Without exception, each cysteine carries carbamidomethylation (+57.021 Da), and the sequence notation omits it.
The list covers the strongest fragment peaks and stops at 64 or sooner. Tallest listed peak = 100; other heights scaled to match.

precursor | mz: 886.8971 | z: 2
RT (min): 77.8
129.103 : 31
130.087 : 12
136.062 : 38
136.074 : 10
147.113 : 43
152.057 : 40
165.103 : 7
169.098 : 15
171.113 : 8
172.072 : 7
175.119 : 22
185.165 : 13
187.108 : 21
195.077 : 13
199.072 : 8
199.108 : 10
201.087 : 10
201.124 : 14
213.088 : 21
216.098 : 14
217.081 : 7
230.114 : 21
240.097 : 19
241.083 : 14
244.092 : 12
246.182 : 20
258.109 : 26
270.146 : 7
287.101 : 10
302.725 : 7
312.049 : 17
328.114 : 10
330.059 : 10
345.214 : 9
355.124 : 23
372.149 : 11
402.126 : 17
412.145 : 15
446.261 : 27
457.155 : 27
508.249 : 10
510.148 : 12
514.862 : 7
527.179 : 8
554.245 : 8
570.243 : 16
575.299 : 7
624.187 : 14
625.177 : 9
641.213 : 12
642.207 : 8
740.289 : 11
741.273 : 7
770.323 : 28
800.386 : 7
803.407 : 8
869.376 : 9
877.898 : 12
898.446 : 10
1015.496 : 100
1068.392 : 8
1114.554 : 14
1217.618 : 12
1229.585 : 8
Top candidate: QENGDDVPDDEIAEVK - confident
Modifications: none
Chemical formula: C72H113N19O33
Monoisotopic mass: 1771.7748 Da
Precursor error: +2.7 ppm
Source protein: Ribosomal RNA processing protein 1 homolog (rrp-1, Q18674)
Position in protein: 341-356
Precursor neutral mass: 1771.780 Da
Peaks accounted for:
129.103 : 31 <y1-H2O+>
130.087 : 12 <y1-NH3+>
136.062 : 38 <unknown>
136.074 : 10 <unknown>
147.113 : 43 <y1+>
152.057 : 40 <unknown>
165.103 : 7 <unknown>
169.098 : 15 <unknown>
171.113 : 8 <unknown>
172.072 : 7 <internal NG>
175.119 : 22 <unknown>
185.165 : 13 <unknown>
187.108 : 21 <unknown>
195.077 : 13 <unknown>
199.072 : 8 <unknown>
199.108 : 10 <unknown>
201.087 : 10 <internal AE>
201.124 : 14 <unknown>
213.088 : 21 <internal PD>
216.098 : 14 <internal EN-CO>
217.081 : 7 <unknown>
230.114 : 21 <a2+>
240.097 : 19 <b2-H2O+>
241.083 : 14 <b2-NH3+>
244.092 : 12 <internal EN>
246.182 : 20 <y2+>
258.109 : 26 <b2+>
270.146 : 7 <unknown>
287.101 : 10 <internal NGD>
302.725 : 7 <unknown>
312.049 : 17 <unknown>
328.114 : 10 <internal PDD>
330.059 : 10 <unknown>
345.214 : 9 <unknown>
355.124 : 23 <b3-NH3+>
372.149 : 11 <b3+>
402.126 : 17 <internal NGDD>
412.145 : 15 <b4-NH3+>
446.261 : 27 <y4+>
457.155 : 27 <internal PDDE>
508.249 : 10 <y9++>
510.148 : 12 <unknown>
514.862 : 7 <unknown>
527.179 : 8 <b5-NH3+>
554.245 : 8 <unknown>
570.243 : 16 <internal PDDEI>
575.299 : 7 <unknown>
624.187 : 14 <unknown>
625.177 : 9 <unknown>
641.213 : 12 <b6-H2O+>
642.207 : 8 <b6-NH3+>
740.289 : 11 <b7-H2O+>
741.273 : 7 <b7-NH3+>
770.323 : 28 <unknown>
800.386 : 7 <unknown>
803.407 : 8 <y7+>
869.376 : 9 <unknown>
877.898 : 12 <precursor-H2O++>
898.446 : 10 <unknown>
1015.496 : 100 <y9+>
1068.392 : 8 <b10-NH3+>
1114.554 : 14 <y10+>
1217.618 : 12 <unknown>
1229.585 : 8 <y11+>

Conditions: Species in the dataset: Caenorhabditis elegans and Homo sapiens. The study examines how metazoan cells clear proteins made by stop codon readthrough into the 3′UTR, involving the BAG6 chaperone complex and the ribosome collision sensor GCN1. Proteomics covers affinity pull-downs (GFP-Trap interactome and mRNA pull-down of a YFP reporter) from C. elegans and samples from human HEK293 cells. Protease used: trypsin. Acquisition details: instrument Q Exactive HF, fragmentation HCD.